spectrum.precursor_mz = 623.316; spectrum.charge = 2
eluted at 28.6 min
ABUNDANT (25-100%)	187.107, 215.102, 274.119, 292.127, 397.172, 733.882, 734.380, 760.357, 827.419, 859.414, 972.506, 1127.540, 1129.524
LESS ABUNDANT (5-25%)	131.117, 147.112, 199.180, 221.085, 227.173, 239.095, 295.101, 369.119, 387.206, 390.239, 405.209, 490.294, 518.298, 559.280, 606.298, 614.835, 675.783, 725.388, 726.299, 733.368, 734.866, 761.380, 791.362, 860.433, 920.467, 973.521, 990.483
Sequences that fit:
#1 LC(+57.02)IVSNPSEAR - strong, 90%
PTMs: carbamidomethylation on C2; Formula: C51H88N16O18S; Calculated mass: 1244.6183 Da; Explained intensity: 24%; Backbone bonds with an ion: 4 of 10; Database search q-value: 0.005
Annotation:
859.414 y8
760.357 y7
972.506 y9
274.119 b2
559.280 y5
387.206 b3

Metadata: Sample source (organism): Drosophila melanogaster. S2 nuclear extract immunoprecipitated with antibody-coupled protein A Sepharose, SDS elution, TCA precipitation, SDC reduction/alkylation, trypsin digestion, SDB-RPS StageTip cleanup; nanoLC C18 reverse phase, Orbitrap Fusion Lumos, DDA with HCD. Conditions of this sample: strain: S2 cells; material: nuclear extract; extract: immunoprecipitation eluate. Protein cleavage by trypsin. Source instrument: Orbitrap Fusion Lumos.